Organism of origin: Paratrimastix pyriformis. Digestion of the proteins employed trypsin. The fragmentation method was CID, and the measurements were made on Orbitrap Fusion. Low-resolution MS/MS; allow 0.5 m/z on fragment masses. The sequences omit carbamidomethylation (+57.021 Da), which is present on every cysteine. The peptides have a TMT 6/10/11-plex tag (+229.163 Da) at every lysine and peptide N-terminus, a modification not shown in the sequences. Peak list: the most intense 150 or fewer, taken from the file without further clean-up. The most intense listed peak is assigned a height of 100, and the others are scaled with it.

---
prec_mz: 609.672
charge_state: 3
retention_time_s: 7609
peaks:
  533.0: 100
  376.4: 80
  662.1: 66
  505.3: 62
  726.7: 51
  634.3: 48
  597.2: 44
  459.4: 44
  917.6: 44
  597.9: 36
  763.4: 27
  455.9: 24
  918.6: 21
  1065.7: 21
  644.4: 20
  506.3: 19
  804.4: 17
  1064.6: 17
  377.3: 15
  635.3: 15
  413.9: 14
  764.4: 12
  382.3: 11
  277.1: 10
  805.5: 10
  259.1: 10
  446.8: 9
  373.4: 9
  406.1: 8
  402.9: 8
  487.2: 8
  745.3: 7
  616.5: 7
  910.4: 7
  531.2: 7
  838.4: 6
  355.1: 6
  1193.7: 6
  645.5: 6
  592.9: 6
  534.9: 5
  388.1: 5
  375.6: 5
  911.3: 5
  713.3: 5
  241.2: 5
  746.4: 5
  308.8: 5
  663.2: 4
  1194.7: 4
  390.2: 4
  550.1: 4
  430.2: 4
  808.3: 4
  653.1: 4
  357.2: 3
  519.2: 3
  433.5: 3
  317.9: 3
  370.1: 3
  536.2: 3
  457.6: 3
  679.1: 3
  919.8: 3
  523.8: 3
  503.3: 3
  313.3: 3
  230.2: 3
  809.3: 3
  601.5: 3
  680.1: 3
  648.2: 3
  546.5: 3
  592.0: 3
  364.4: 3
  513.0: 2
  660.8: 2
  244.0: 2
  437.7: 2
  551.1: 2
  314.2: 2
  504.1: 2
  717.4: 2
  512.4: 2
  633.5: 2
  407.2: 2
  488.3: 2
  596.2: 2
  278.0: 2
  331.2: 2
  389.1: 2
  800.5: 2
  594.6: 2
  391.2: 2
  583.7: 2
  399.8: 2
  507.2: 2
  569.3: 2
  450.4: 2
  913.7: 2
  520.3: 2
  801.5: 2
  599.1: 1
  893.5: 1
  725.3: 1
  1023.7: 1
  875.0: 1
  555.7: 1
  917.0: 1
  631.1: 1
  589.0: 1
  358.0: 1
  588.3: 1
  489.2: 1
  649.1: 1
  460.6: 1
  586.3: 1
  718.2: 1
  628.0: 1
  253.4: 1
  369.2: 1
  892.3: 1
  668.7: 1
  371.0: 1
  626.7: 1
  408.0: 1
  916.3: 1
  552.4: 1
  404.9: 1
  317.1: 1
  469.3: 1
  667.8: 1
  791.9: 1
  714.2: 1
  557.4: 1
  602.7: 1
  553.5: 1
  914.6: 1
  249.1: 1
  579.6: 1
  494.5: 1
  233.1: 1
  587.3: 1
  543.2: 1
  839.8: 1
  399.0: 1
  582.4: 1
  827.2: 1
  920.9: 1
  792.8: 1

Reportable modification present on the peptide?
Modifications to report: none.

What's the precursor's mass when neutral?
The expression (m/z − 1.00728) × 3 evaluates to 1825.994 Da.

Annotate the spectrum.
y1 = 376.4; y1+i = 377.3; y4²⁺ = 382.3; b5²⁺ = 402.9; b2 = 430.2; y5-H2O²⁺ = 446.8; y5²⁺ = 455.9; b6²⁺ = 459.4; y2-H2O = 487.2; y2 = 505.3; y2+i = 506.3; y6²⁺ = 512.4; b3 = 531.2; b7²⁺ = 533.0; b8²⁺ = 597.2; y3 = 634.3; y3+i = 635.3; b4 = 644.4; b4+i = 645.5; b9²⁺ = 662.1; b10²⁺ = 726.7; y4 = 763.4; y4+i = 764.4; b5 = 804.4; b5+i = 805.5; y5 = 910.4; y5+i = 911.3; b6 = 917.6; b6+i = 918.6; b7 = 1064.6; b8 = 1193.7; b8+i = 1194.7

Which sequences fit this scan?
SLTICLFEEEK, 0.99

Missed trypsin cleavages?
Count: 0.

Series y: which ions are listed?
y1, y2, y3, y4, y5 and y6.

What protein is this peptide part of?
E3 ubiquitin-protein ligase HERC2 (PAPYR_6903, A0ABQ8UH86), residues 1275 to 1285.

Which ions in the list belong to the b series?
b2, b3, b4, b5, b6, b7, b8, b9 and b10.